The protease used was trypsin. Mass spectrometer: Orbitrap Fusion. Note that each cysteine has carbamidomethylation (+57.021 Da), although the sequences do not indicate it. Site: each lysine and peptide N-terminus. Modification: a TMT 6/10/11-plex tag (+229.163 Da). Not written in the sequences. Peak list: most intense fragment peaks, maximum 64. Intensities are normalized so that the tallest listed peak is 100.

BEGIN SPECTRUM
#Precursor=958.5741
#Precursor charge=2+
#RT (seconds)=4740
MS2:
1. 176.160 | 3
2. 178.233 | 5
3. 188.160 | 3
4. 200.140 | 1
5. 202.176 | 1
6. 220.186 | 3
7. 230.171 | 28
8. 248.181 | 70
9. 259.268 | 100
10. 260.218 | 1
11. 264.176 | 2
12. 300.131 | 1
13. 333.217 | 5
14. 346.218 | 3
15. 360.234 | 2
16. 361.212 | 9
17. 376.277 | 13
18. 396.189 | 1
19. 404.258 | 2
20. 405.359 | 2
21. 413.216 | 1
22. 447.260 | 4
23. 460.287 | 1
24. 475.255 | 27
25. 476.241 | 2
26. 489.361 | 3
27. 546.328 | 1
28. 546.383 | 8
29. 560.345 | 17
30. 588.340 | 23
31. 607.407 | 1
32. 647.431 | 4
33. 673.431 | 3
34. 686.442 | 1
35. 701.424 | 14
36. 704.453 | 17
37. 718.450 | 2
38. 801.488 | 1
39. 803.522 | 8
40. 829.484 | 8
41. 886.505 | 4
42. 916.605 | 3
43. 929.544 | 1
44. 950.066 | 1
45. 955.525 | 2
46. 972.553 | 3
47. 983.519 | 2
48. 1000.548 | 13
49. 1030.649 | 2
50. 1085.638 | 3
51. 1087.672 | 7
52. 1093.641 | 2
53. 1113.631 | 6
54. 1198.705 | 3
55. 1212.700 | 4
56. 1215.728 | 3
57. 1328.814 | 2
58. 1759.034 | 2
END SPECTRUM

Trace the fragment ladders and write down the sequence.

Neutral mass 1915.134 Da (precursor m/z 958.5741, 2+).

y-ion ladder, read starting at the C-terminus, from H2O plus a proton (19.018):
y1 376.277: +357.259 = K(+229.16)
y2 489.361: +113.084 = L/I
y3 546.383: +57.022 = G
y4 647.431: +101.048 = T
y5 704.453: +57.022 = G
y6 803.522: +99.069 = V
y7 916.605: +113.083 = L/I
y8 1030.649: +114.044 = N
y9 1087.672: +57.023 = G
y10 1215.728: +128.056 = Q
y11 1328.814: +113.086 = L/I
Delta mass, final y ion to intact peptide (MH+): 587.33 = a stretch of undetermined residues

Here is the b series, read from the N-terminus and starting from a proton (1.007):
b1 361.212: +360.205 = M with the terminal +229.16
b2 475.255: +114.043 = N
b3 588.340: +113.085 = L/I
b4 701.424: +113.084 = L/I
b5 829.484: +128.060 = Q
b6 886.505: +57.021 = G
b7 1000.548: +114.043 = N
b8 1113.631: +113.083 = L/I
b9 1212.700: +99.069 = V

The peptide in the match is MNIIQGNLVGTGLK, at 1915.133 Da by calculation. The ladders do not distinguish L from I.

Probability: 0.99
Annotated peaks:
376.28  y1
489.36  y2
546.38  y3
647.43  y4
704.45  y5
803.52  y6
916.61  y7
1030.65  y8
1087.67  y9
1215.73  y10
1328.81  y11
361.21  b1
475.26  b2
588.34  b3
701.42  b4
829.48  b5
886.51  b6
1000.55  b7
1113.63  b8
1212.70  b9
686.44  y5-H2O
1198.71  y10-NH3
983.52  b7-NH3
333.22  a1
447.26  a2
560.35  a3
673.43  a4
801.49  a5
972.55  a7
1085.64  a8
950.07  parent-NH3++
300.13  int(QGN)
413.22  int(IQGN)
230.17  tag ion